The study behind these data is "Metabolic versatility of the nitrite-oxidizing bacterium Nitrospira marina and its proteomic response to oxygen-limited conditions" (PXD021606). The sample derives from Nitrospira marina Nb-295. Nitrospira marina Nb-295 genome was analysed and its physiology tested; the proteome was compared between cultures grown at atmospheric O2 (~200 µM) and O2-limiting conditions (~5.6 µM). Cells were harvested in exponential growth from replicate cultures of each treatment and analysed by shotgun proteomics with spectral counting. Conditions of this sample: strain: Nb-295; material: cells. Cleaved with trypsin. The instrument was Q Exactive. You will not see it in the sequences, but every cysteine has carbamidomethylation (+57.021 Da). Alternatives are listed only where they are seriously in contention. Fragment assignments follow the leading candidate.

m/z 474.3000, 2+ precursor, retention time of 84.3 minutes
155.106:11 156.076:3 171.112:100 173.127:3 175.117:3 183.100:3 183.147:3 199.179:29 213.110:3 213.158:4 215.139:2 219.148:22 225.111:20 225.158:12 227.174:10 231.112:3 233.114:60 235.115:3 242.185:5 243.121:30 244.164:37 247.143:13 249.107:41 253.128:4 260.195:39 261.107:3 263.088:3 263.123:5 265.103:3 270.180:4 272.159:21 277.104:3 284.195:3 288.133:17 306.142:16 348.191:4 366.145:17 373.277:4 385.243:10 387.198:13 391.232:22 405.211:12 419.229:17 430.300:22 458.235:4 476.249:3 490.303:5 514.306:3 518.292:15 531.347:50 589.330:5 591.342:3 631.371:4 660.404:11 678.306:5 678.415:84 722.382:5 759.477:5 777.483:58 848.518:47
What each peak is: b2 (171.112), int. LL-CO (199.179), int. VF-CO (219.148), int. LL (227.174), a3 (242.185), int. VF (247.143), y2 (260.195), b3 (270.180), int. TGL (272.159), int. GLL (284.195), int. FTG-H2O (288.133), int. FTG (306.142), int. VFT (348.191), y3 (373.277), int. TGLL (385.243), int. VFTG (405.211), int. AVFT (419.229), y4 (430.300), a5 (490.303), b5 (518.292), y5 (531.347), y6-H2O (660.404), y6 (678.415), y7-H2O (759.477), y7 (777.483), y8 (848.518)
Rank 1: VAVFTGLLK
Certainty: 0.50
Next best: VAVFTGILK [0.50]
Neutral mass: 946.585 Da